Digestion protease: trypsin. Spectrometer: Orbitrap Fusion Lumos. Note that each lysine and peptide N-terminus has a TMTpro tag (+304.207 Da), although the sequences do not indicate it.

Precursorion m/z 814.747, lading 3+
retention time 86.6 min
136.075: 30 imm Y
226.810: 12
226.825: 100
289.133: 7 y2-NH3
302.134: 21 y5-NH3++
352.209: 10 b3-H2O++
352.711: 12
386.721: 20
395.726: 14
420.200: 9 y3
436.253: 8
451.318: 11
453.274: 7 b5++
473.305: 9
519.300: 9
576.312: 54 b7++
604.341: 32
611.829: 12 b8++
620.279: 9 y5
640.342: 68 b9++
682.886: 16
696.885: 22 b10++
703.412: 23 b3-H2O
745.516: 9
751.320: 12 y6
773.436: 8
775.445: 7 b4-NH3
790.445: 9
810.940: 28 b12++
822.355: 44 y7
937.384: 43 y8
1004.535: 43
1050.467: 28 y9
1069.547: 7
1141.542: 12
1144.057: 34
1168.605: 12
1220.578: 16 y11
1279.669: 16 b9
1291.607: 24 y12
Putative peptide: RYPALMDAGIIDAMAENMR
Confidence: 99%
Theoretical neutral mass: 2441.2190 Da; Bonds covered: 10 of 18; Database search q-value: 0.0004; Order not shown by the fragments: R1-L5, M6-D7, A15-E16, N17-R19